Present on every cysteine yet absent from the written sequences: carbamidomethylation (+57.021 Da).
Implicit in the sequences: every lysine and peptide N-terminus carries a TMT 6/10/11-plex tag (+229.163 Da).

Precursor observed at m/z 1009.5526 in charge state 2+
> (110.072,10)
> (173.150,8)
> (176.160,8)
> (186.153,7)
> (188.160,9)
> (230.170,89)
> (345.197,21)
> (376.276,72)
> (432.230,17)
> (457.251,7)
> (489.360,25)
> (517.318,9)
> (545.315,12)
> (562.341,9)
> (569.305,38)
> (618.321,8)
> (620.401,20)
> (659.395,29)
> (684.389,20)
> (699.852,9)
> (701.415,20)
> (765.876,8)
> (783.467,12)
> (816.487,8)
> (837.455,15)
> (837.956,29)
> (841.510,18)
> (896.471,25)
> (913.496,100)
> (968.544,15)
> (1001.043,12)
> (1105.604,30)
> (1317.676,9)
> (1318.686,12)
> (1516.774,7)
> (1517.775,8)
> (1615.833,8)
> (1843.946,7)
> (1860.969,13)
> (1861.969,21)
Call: DSLRPDHGQYMIK
Confidence: very strong
Modifications: only the fixed ones
Formula: C83[13C]8H146N22[15N]2O25S
Theoretical neutral mass: 2017.0821 Da
Mass error: +4.2 ppm
Bond coverage: 10 of 12
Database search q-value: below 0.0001
Protein's organism: Mus musculus
Residues the ladder does not order: P5-D6, G8-Q9
Fragment ions:
> (110.072,10) (immonium H)
> (173.150,8) (unassigned)
> (176.160,8) (unassigned)
> (186.153,7) (unassigned)
> (188.160,9) (unassigned)
> (230.170,89) (intact tag)
> (345.197,21) (b1)
> (376.276,72) (y1)
> (432.230,17) (b2)
> (457.251,7) (b6(2+))
> (489.360,25) (y2)
> (517.318,9) (a3)
> (545.315,12) (b3)
> (562.341,9) (unassigned)
> (569.305,38) (unassigned)
> (618.321,8) (b9(2+))
> (620.401,20) (y3)
> (659.395,29) (unassigned)
> (684.389,20) (b4-NH3)
> (699.852,9) (b10(2+))
> (701.415,20) (b4)
> (765.876,8) (unassigned)
> (783.467,12) (y4)
> (816.487,8) (unassigned)
> (837.455,15) (y12(2+))
> (837.956,29) (y12(2+)+i)
> (841.510,18) (unassigned)
> (896.471,25) (b6-NH3)
> (913.496,100) (b6)
> (968.544,15) (y6)
> (1001.043,12) (parent-NH3(2+))
> (1105.604,30) (y7)
> (1317.676,9) (y9)
> (1318.686,12) (y9+i)
> (1516.774,7) (unassigned)
> (1517.775,8) (unassigned)
> (1615.833,8) (unassigned)
> (1843.946,7) (unassigned)
> (1860.969,13) (unassigned)
> (1861.969,21) (unassigned)

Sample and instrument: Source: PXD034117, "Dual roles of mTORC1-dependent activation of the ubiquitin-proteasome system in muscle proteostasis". The origin of the sample is Mus musculus. Sample details: material: skeletal muscle. Digest: trypsin. Instrument of acquisition: Q Exactive HF.